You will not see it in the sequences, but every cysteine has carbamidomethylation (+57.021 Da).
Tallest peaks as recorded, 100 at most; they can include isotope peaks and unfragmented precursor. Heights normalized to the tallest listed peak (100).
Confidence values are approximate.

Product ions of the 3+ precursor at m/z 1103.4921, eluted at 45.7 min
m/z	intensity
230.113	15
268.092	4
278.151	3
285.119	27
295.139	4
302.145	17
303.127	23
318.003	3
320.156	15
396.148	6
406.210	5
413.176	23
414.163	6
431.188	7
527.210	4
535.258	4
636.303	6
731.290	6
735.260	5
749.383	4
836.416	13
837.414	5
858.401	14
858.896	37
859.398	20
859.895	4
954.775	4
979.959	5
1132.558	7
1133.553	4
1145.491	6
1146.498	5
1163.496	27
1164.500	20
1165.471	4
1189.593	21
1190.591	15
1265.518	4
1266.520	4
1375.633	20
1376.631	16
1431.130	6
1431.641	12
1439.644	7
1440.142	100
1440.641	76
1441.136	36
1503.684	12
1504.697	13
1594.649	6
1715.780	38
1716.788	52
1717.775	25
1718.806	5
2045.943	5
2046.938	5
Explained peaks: {"278.151": "y2+ +MK", "406.210": "y3+ +Q", "535.258": "y4+ +E", "636.303": "y5+ +T", "749.383": "y6+ +L", "836.416": "y7+ +S", "1132.558": "y10+ +PAQ", "1189.593": "y11+ +G", "1375.633": "y13+ +GE", "1503.684": "y15+ +GA", "1715.780": "y17+ +PD", "858.401": "y17++", "1439.644": "y27++", "303.127": "b3+ +SNT", "431.188": "b4+ +Q", "1431.130": "y27-NH3++", "285.119": "b3-H2O+", "413.176": "b4-H2O+", "414.163": "b4-NH3+", "230.113": "internal TQ", "527.210": "internal PDGAGE", "837.414": "y7+ isotope", "1133.553": "y10+ isotope", "1190.591": "y11+ isotope", "1376.631": "y13+ isotope", "1431.641": "y27-NH3++ isotope", "1504.697": "y15+ isotope", "1716.788": "y17+ isotope"}
First choice: SNTQPSSCSSEVSK[+114.0429]PDGAGEGPAQSLTEQMK, probable, 90%
Modifications: a diglycine remnant of ubiquitin on K14; Theoretical neutral mass: 3307.4569 Da; Error: -0.7 ppm; Intensity explained: 45%; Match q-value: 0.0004; Source protein: Sequestosome-1 (Sqstm1, Q64337); Protein positions: 284-314; Species: Mus musculus; Observed mass: 3307.454 Da

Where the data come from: The biological material was derived from Mus musculus. Sample details: material: macrophages; treatment: vehicle (PBS); extract: K-ε-GG ubiquitin remnant peptide enrichment. Digested with trypsin. Instrument = Q Exactive; fragmentation = HCD.